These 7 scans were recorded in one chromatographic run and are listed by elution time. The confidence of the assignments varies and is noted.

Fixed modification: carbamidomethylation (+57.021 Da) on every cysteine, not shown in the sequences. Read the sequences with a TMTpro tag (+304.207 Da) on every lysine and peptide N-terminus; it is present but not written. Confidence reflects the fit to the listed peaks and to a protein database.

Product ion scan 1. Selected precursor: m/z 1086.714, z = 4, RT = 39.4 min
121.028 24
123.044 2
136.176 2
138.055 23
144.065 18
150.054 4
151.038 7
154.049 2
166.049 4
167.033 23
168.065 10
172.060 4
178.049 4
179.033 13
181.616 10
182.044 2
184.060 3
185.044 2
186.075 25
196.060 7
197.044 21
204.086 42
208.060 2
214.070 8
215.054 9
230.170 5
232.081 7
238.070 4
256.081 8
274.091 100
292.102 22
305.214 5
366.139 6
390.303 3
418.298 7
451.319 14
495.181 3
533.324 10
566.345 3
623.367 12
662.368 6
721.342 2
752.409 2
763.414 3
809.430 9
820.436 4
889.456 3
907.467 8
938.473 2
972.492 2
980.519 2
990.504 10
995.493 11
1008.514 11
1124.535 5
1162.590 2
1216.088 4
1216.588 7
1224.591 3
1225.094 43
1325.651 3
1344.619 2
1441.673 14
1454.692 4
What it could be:
1. IDETGSTPGYEGEGEGDK + O-linked sugar of composition HexNAc2Hex2NeuAc4 (+1894.646 Da) (site open) [90%]
Observed mass: 4342.827 Da
Peak labels:
121.028 24 unassigned
123.044 2 unassigned
136.176 2 unassigned
138.055 23 oxonium HexNAc fragment
144.065 18 oxonium HexNAc fragment
150.054 4 unassigned
151.038 7 unassigned
154.049 2 unassigned
166.049 4 unassigned
167.033 23 unassigned
168.065 10 oxonium HexNAc-2H2O
172.060 4 unassigned
178.049 4 unassigned
179.033 13 unassigned
181.616 10 unassigned
182.044 2 unassigned
184.060 3 unassigned
185.044 2 unassigned
186.075 25 oxonium HexNAc-H2O
196.060 7 unassigned
197.044 21 unassigned
204.086 42 oxonium HexNAc
208.060 2 unassigned
214.070 8 unassigned
215.054 9 unassigned
230.170 5 unassigned
232.081 7 unassigned
238.070 4 unassigned
256.081 8 unassigned
274.091 100 oxonium NeuAc-H2O
292.102 22 oxonium NeuAc
305.214 5 tag ion
366.139 6 oxonium HexHexNAc
390.303 3 a_1
418.298 7 b_1
451.319 14 y_1
495.181 3 unassigned
533.324 10 b_2
566.345 3 y_2
623.367 12 y_3
662.368 6 b_3
721.342 2 y_11++
752.409 2 y_4
763.414 3 b_4
809.430 9 y_5
820.436 4 b_5
889.456 3 b_6-H2O
907.467 8 b_6
938.473 2 y_6
972.492 2 unassigned
980.519 2 a_7
990.504 10 b_7-H2O
995.493 11 y_7
1008.514 11 b_7
1124.535 5 y_8
1162.590 2 b_9
1216.088 4 unassigned
1216.588 7 unassigned
1224.591 3 unassigned
1225.094 43 Y0++
1325.651 3 b_10
1344.619 2 y_10
1441.673 14 y_11
1454.692 4 b_11

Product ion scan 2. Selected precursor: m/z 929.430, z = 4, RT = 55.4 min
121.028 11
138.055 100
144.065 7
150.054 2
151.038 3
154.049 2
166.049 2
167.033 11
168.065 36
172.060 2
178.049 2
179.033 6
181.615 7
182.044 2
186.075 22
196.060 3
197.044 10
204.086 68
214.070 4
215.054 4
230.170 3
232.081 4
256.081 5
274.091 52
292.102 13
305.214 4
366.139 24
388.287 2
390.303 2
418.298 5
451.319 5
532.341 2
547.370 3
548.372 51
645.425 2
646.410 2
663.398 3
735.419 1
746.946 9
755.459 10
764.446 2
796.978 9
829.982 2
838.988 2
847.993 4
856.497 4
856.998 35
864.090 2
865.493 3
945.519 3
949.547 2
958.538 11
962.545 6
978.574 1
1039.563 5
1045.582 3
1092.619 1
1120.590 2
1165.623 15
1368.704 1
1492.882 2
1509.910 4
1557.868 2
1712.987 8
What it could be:
1. LN[Glycan:HexNAc4Hex5NeuAc2]LTTDPK [90%]
Calculated monoisotopic mass: 3713.6784 Da
Protein: Golgi apparatus protein 1 (GLG1, Q92896)
Observed mass: 3713.691 Da
Peak labels:
121.028 11 unassigned
138.055 100 oxonium HexNAc fragment
144.065 7 oxonium HexNAc fragment
150.054 2 unassigned
151.038 3 unassigned
154.049 2 unassigned
166.049 2 unassigned
167.033 11 unassigned
168.065 36 oxonium HexNAc-2H2O
172.060 2 unassigned
178.049 2 unassigned
179.033 6 unassigned
181.615 7 unassigned
182.044 2 unassigned
186.075 22 oxonium HexNAc-H2O
196.060 3 unassigned
197.044 10 unassigned
204.086 68 oxonium HexNAc
214.070 4 unassigned
215.054 4 unassigned
230.170 3 unassigned
232.081 4 unassigned
256.081 5 unassigned
274.091 52 oxonium NeuAc-H2O
292.102 13 oxonium NeuAc
305.214 4 tag ion
366.139 24 oxonium HexHexNAc
388.287 2 unassigned
390.303 2 a_1
418.298 5 b_1
451.319 5 y_1
532.341 2 b_2
547.370 3 unassigned
548.372 51 y_2
645.425 2 b_3
646.410 2 unassigned
663.398 3 y_3
735.419 1 unassigned
746.946 9 unassigned
755.459 10 Y0++
764.446 2 y_4
796.978 9 unassigned
829.982 2 unassigned
838.988 2 unassigned
847.993 4 unassigned
856.497 4 unassigned
856.998 35 Y1++
864.090 2 unassigned
865.493 3 y_5
945.519 3 b_6-NH3
949.547 2 unassigned
958.538 11 Y2++
962.545 6 b_6
978.574 1 y_6
1039.563 5 Y3++
1045.582 3 unassigned
1092.619 1 y_7
1120.590 2 Y4++
1165.623 15 unassigned
1368.704 1 unassigned
1492.882 2 unassigned
1509.910 4 Y0
1557.868 2 unassigned
1712.987 8 Y1

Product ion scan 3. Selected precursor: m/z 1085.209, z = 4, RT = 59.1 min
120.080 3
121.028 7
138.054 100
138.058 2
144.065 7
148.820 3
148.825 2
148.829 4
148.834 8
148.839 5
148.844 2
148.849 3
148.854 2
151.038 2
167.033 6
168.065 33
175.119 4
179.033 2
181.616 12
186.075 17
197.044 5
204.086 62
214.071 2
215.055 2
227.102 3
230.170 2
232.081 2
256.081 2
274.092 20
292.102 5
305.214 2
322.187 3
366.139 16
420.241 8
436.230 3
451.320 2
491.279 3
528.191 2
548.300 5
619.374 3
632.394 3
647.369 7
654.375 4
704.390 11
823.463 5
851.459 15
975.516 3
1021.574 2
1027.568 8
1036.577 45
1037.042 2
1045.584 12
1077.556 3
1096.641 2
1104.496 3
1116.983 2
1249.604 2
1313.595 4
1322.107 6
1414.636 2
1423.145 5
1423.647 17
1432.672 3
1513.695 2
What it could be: no peptide assigned
Observed mass: 4336.807 Da

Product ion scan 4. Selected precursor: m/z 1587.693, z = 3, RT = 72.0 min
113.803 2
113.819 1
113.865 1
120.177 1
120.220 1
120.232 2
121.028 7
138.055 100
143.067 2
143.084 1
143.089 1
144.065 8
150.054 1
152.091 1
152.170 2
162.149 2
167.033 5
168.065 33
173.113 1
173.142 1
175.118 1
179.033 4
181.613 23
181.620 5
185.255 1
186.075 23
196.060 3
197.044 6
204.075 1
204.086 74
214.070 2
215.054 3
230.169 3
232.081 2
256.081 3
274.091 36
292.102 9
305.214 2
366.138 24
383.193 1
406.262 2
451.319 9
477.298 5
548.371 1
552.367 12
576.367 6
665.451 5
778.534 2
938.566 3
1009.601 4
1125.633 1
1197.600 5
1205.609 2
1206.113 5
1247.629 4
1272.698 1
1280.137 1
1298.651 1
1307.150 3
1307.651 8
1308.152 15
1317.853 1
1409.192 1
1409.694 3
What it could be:
1. TAVNCSSDFDACLITK, glycosylated (about 2351 Da of glycan, composition uncertain) [90%]
Observed mass: 4760.057 Da
Peak labels:
113.803 2 unassigned
113.819 1 unassigned
113.865 1 unassigned
120.177 1 unassigned
120.220 1 unassigned
120.232 2 unassigned
121.028 7 unassigned
138.055 100 oxonium HexNAc fragment
143.067 2 unassigned
143.084 1 unassigned
143.089 1 unassigned
144.065 8 oxonium HexNAc fragment
150.054 1 unassigned
152.091 1 unassigned
152.170 2 unassigned
162.149 2 unassigned
167.033 5 unassigned
168.065 33 oxonium HexNAc-2H2O
173.113 1 unassigned
173.142 1 unassigned
175.118 1 unassigned
179.033 4 unassigned
181.613 23 unassigned
181.620 5 unassigned
185.255 1 unassigned
186.075 23 oxonium HexNAc-H2O
196.060 3 unassigned
197.044 6 unassigned
204.075 1 unassigned
204.086 74 oxonium HexNAc
214.070 2 unassigned
215.054 3 unassigned
230.169 3 unassigned
232.081 2 unassigned
256.081 3 unassigned
274.091 36 unassigned
292.102 9 unassigned
305.214 2 tag ion
366.138 24 oxonium HexHexNAc
383.193 1 unassigned
406.262 2 b_1
451.319 9 y_1
477.298 5 b_2
548.371 1 a_3
552.367 12 y_2
576.367 6 b_3
665.451 5 y_3
778.534 2 y_4
938.566 3 y_5
1009.601 4 y_6
1125.633 1 unassigned
1197.600 5 unassigned
1205.609 2 Y0++
1206.113 5 unassigned
1247.629 4 unassigned
1272.698 1 unassigned
1280.137 1 unassigned
1298.651 1 unassigned
1307.150 3 Y1++
1307.651 8 Y1++ 13C
1308.152 15 Y1++ 13C2
1317.853 1 unassigned
1409.192 1 unassigned
1409.694 3 unassigned

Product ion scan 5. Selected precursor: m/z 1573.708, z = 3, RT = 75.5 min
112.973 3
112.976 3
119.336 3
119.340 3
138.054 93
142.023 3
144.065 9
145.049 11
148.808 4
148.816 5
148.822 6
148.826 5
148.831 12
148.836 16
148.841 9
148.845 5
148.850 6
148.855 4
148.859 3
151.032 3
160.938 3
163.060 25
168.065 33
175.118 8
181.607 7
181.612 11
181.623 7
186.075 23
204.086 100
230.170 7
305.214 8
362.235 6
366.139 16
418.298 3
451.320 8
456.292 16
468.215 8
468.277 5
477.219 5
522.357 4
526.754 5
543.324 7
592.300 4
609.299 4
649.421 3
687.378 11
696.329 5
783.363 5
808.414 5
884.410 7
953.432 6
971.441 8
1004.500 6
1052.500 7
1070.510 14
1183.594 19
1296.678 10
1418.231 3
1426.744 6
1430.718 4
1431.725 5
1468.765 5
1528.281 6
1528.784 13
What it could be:
1. GCSSSTSVLLTLDNNVVN[Glycan:HexNAc2Hex9]GSSPAIR as its M+2 isotope [90%]
Calculated monoisotopic mass: 4716.1012 Da
Protein: Thrombospondin-1 (THBS1, P07996)
Observed mass: 4718.102 Da (M+2 peak)
Peak labels:
112.973 3 unassigned
112.976 3 unassigned
119.336 3 unassigned
119.340 3 unassigned
138.054 93 oxonium HexNAc fragment
142.023 3 unassigned
144.065 9 oxonium HexNAc fragment
145.049 11 unassigned
148.808 4 unassigned
148.816 5 unassigned
148.822 6 unassigned
148.826 5 unassigned
148.831 12 unassigned
148.836 16 unassigned
148.841 9 unassigned
148.845 5 unassigned
148.850 6 unassigned
148.855 4 unassigned
148.859 3 unassigned
151.032 3 unassigned
160.938 3 unassigned
163.060 25 unassigned
168.065 33 oxonium HexNAc-2H2O
175.118 8 y_1
181.607 7 unassigned
181.612 11 unassigned
181.623 7 unassigned
186.075 23 oxonium HexNAc-H2O
204.086 100 oxonium HexNAc
230.170 7 unassigned
305.214 8 tag ion
362.235 6 b_1
366.139 16 oxonium HexHexNAc
418.298 3 unassigned
451.320 8 unassigned
456.292 16 y_4
468.215 8 unassigned
468.277 5 unassigned
477.219 5 unassigned
522.357 4 unassigned
526.754 5 unassigned
543.324 7 y_5
592.300 4 unassigned
609.299 4 b_3
649.421 3 unassigned
687.378 11 y_7
696.329 5 b_4
783.363 5 b_5
808.414 5 unassigned
884.410 7 b_6
953.432 6 b_7-H2O
971.441 8 b_7
1004.500 6 unassigned
1052.500 7 b_8-H2O
1070.510 14 b_8
1183.594 19 b_9
1296.678 10 b_10
1418.231 3 unassigned
1426.744 6 Y0++
1430.718 4 unassigned
1431.725 5 unassigned
1468.765 5 unassigned
1528.281 6 Y1++
1528.784 13 Y1++ 13C

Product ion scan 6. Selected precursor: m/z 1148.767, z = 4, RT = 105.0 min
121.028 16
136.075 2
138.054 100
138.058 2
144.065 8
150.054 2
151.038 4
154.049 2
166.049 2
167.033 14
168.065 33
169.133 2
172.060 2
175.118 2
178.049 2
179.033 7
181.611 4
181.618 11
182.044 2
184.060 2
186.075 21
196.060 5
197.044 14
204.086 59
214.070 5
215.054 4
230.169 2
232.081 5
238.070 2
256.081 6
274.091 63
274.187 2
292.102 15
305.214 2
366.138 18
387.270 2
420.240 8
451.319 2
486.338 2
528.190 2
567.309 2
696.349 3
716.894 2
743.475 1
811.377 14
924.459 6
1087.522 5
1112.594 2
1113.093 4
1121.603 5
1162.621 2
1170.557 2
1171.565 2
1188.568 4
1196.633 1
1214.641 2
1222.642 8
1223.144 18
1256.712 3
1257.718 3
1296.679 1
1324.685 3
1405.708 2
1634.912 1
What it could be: not identified
Observed mass: 4591.039 Da

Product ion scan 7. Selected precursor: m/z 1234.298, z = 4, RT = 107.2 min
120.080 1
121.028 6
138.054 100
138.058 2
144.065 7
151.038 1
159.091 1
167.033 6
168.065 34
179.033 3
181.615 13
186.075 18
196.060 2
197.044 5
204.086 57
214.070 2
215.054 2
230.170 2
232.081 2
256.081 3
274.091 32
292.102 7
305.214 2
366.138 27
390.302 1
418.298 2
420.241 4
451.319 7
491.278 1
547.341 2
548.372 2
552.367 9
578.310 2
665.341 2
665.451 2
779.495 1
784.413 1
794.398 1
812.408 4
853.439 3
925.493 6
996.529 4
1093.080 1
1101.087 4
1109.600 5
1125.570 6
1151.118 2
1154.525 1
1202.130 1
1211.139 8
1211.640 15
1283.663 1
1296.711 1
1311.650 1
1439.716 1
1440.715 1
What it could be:
1. DASSFLAEWQNITK plus an N-glycan near 2716 Da; its composition is open [90%]
Observed mass: 4933.163 Da
Peak labels:
120.080 1 imm F
121.028 6 unassigned
138.054 100 oxonium HexNAc fragment
138.058 2 unassigned
144.065 7 oxonium HexNAc fragment
151.038 1 unassigned
159.091 1 imm W
167.033 6 unassigned
168.065 34 oxonium HexNAc-2H2O
179.033 3 unassigned
181.615 13 unassigned
186.075 18 oxonium HexNAc-H2O
196.060 2 unassigned
197.044 5 unassigned
204.086 57 oxonium HexNAc
214.070 2 unassigned
215.054 2 unassigned
230.170 2 unassigned
232.081 2 unassigned
256.081 3 unassigned
274.091 32 oxonium NeuAc-H2O
292.102 7 oxonium NeuAc
305.214 2 tag ion
366.138 27 oxonium HexHexNAc
390.302 1 unassigned
418.298 2 unassigned
420.241 4 b_1
451.319 7 y_1
491.278 1 b_2
547.341 2 unassigned
548.372 2 unassigned
552.367 9 y_2
578.310 2 b_3
665.341 2 b_4
665.451 2 y_3
779.495 1 y_4
784.413 1 a_5
794.398 1 b_5-H2O
812.408 4 b_5
853.439 3 unassigned
925.493 6 b_6
996.529 4 b_7
1093.080 1 unassigned
1101.087 4 unassigned
1109.600 5 Y0++
1125.570 6 b_8
1151.118 2 unassigned
1154.525 1 unassigned
1202.130 1 unassigned
1211.139 8 Y1++
1211.640 15 Y1++ 13C
1283.663 1 a_9
1296.711 1 unassigned
1311.650 1 b_9
1439.716 1 b_10
1440.715 1 b_10 13C

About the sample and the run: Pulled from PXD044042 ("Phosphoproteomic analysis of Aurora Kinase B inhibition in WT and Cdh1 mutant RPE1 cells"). Organism of origin: Homo sapiens. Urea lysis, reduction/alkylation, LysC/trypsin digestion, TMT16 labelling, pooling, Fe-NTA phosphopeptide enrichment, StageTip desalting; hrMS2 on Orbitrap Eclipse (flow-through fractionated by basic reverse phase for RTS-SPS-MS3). Recorded for this sample: strain: RPE1; material: cells; tmt mix: wild type and Cdh1 mutant, barasertib and untreated. Protein cleavage by trypsin. The spectra come from Orbitrap Eclipse, and fragmentation was by HCD.